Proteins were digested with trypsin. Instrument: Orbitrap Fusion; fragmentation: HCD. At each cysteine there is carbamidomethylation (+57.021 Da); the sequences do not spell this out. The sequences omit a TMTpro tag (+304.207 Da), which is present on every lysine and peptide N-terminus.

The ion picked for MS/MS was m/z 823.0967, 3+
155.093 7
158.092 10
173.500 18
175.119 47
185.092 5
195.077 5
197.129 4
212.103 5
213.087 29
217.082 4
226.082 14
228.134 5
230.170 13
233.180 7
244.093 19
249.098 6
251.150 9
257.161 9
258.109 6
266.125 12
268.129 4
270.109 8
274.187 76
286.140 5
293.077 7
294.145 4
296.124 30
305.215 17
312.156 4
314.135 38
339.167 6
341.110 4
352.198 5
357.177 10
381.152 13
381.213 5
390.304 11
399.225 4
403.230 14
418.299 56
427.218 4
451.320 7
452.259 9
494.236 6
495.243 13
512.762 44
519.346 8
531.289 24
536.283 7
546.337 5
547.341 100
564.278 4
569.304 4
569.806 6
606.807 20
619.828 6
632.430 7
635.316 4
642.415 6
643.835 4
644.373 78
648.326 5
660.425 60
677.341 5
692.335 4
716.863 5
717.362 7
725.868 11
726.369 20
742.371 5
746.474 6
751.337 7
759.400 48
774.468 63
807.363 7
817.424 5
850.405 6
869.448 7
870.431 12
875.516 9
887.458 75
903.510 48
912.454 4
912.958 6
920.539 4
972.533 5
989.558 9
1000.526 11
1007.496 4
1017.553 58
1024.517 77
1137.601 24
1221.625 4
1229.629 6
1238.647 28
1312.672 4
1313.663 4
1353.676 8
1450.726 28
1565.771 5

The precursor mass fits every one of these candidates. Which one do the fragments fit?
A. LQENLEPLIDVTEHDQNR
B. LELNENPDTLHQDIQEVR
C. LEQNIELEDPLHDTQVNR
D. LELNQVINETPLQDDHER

B fits best. For the b and y ions, the match counts are 3 for A, 25 for B, 4 for C and 6 for D.

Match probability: 0.99
Fragment matches: 547.341: b2; 644.373: y5; 1024.517: y8; 274.187: y2; 887.458: y7; 774.468: b4; 660.425: b3; 1017.553: b6; 418.299: b1; 759.400: y6; 903.510: b5; 175.119: y1; 512.762: y8^2+; 314.135: internal PDT; 296.124: internal PDT-18; 213.087: internal PD; 1238.647: y10; 1450.726: y12; 1137.601: y9; 531.289: y4; 244.093: internal NE; 305.215: cleaved tag; 226.082: internal NE-18; 403.230: y3; 381.152: internal HQD; 266.125: internal HQ; 870.431: y7-17; 390.304: a1; 725.868: y12^2+; 1000.526: b6-17; 158.092: y1-17; 357.177: internal ELN; 251.150: internal LH; 875.516: a5; 257.161: y2-17; 989.558: a6; 1353.676: y11; 519.346: a2; 869.448: y7-18; 632.430: a3; 717.362: y12-18^2+ M+1; 912.958: b13^2+ M+1; 258.109: internal QE; 642.415: b3-18; 746.474: a4; 1229.629: b8; 619.828: y10^2+; 339.167: internal ELN-18; 494.236: internal LHQD; 352.198: internal TLH; 185.092: internal PD-28; 677.341: y11^2+; 817.424: precursor-17^3+; 716.863: y12-18^2+; 228.134: internal LN; 212.103: internal NP; 742.371: y6-17; 1313.663: b9-17; 1007.496: y8-17; 912.454: b13^2+; 564.278: internal PDTLH; 217.082: internal DT; 1221.625: y10-17; 692.335: internal PDTLHQ; 1312.672: b9-18; 427.218: internal PDTL; 569.304: y9^2+